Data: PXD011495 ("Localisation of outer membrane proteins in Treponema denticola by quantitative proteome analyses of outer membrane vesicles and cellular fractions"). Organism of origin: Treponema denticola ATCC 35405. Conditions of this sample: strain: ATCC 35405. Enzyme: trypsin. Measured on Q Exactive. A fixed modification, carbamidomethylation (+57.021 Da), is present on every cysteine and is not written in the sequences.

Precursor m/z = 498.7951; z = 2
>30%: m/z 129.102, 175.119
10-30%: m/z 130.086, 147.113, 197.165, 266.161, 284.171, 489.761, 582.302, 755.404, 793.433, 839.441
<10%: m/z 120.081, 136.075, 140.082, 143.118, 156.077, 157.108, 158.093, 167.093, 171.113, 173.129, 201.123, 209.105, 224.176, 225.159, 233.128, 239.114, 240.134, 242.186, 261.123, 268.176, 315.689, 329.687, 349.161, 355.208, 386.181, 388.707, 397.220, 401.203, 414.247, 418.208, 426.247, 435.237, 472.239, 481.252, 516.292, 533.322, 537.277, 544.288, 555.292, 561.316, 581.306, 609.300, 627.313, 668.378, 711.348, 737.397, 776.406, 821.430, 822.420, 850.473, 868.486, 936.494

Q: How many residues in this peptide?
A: Residues: 9.

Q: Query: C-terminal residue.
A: Lysine [K].

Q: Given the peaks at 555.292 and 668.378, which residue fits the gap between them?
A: Here the gap is 113.086, a match for leucine or isoleucine (L/I) with its residue mass of 113.084.

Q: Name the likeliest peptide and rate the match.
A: {"KLSLEAAHK": "high, 99%"}

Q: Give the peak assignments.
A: y1-H2O 129.102; y2 284.171; y7 755.404; y2-H2O 266.161; y1-NH3 130.086; y1 147.113; y8 868.486; y3 355.208; y4 426.247; b2-H2O 224.176; y7-H2O 737.397; int SLEA 401.203; y5 555.292; b2 242.186; y6 668.378; b2-NH3 225.159; b8 850.473; y5-H2O 537.277

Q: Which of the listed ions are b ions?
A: b2 and b8.

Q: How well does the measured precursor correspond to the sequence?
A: Calc. m/z 498.7955, error -0.7 ppm.

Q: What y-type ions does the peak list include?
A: y1, y2, y3, y4, y5, y6, y7 and y8.